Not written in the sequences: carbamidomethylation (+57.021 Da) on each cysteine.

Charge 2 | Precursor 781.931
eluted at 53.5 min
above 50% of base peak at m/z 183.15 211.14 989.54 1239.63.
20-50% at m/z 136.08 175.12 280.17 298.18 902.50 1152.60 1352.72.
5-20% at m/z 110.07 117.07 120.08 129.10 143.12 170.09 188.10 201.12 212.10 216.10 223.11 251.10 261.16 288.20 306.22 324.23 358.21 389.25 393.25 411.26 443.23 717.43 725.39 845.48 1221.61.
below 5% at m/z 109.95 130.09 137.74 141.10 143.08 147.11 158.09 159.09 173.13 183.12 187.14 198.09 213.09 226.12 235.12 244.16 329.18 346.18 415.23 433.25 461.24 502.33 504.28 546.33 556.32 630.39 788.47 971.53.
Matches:
1. LPISYSGGASQLTIR, 99%
Formula: C69H115N19O22
Calculated mass: 1561.8464 Da
Explained intensity: 82%
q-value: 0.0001
Organism: Escherichia coli
Observed mass: 1561.847 Da
Fragment matches: {"a2": 183.15, "b2": 211.14, "y12": 1239.63, "y10": 989.54, "y9": 902.50, "y11": 1152.60, "PIS internal": 298.18, "y1": 175.12, "y13": 1352.72, "PIS-H2O internal": 280.17, "immonium Y": 136.08, "b4": 411.26, "y8": 845.48, "b4-H2O": 393.25, "SQ-CO internal": 188.10, "b3": 324.23, "SY-CO internal": 223.11, "IS internal": 201.12, "y6": 717.43, "b3-H2O": 306.22, "SQ internal": 216.10, "y14 2+": 725.39, "y3": 389.25, "y2": 288.20, "y12-H2O": 1221.61, "SY internal": 251.10, "PISY internal": 461.24, "y4": 502.33, "y10-H2O": 971.53, "y1-NH3": 158.09, "SQ-H2O internal": 198.09, "IS-CO internal": 173.13, "y5": 630.39, "b5-H2O": 556.32, "SQL internal": 329.18}

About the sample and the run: The specimen is from Escherichia coli. Protease used: trypsin. MS/MS on Q Exactive, fragmentation by HCD.